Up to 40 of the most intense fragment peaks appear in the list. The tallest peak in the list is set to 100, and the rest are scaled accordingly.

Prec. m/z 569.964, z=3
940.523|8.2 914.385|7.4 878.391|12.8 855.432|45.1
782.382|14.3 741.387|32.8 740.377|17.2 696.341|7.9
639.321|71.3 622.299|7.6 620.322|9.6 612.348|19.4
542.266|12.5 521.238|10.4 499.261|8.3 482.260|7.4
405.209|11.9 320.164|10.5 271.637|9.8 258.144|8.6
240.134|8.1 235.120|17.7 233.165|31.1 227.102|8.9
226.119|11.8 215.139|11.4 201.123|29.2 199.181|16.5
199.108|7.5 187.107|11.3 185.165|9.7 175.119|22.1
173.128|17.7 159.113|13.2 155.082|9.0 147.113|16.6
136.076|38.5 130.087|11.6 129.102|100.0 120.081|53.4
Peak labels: 175.119 (y1+), 187.107 (a2+), 271.637 (y4++), 320.164 (y5++), 405.209 (y3+), 499.261 (b5+), 542.266 (y4+), 612.348 (b6+), 622.299 (y5-NH3+), 639.321 (y5+), 740.377 (y6+), 741.387 (b7+), 855.432 (b8+)
Match: DVRGALENITPHTER
How sure: 99%
Other contenders: n/a
Calculated mass: 1706.8700 Da | Matched intensity: 36% | Backbone bonds with an ion: 9 of 14 | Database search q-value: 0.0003 | Measured neutral mass: 1706.870 Da

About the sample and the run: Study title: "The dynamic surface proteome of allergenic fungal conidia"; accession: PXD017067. The study profiles surface-exposed and secreted proteins of allergenic fungal conidia by trypsin shaving, comparing the Aspergillus fumigatus surface proteome across growth temperatures and germination stages, and extends the comparison to Alternaria alternata, Penicillium rubens and Cladosporium herbarum. Sample conditions: organism: Alternaria alternata; material: resting conidia. The protease here was trypsin. Tandem mass spectra were obtained on Q Exactive.